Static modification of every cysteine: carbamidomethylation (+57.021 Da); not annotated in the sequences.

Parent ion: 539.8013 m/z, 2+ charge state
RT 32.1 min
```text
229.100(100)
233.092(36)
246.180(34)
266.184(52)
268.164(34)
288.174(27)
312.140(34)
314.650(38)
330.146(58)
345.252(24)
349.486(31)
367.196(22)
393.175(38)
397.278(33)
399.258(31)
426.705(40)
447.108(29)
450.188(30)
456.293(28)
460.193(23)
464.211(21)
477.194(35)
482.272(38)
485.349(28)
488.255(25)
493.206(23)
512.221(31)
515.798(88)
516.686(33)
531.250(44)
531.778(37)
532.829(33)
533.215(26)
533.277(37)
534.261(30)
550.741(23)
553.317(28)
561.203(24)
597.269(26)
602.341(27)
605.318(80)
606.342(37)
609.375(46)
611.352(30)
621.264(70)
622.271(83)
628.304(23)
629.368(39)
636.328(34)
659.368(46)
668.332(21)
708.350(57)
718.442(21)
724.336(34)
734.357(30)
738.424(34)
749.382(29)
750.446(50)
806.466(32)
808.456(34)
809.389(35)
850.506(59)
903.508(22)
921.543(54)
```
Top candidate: [Delta:H(2)C(2)]-MATYQIVVK, medium, 80%; else none of these, very low, 20%
Measured neutral mass: 1077.588 Da
Fragment annotation:
- 229.100: b2
- 621.264: b5
- 850.506: y7
- 330.146: b3
- 921.543: y8
- 393.175: int. TYQ
- 246.180: y2
- 312.140: b3-H2O
- 734.357: b6
- 345.252: y3
- 493.206: b4
- 464.211: int. ATYQ

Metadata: The sample comes from Flavobacterium sp. F52. Sample conditions: strain: DSM2064 (UW101); material: whole cells; medium: minimal A medium with xyloglucan. The proteins were cleaved with trypsin. Acquisition was done on Orbitrap Fusion.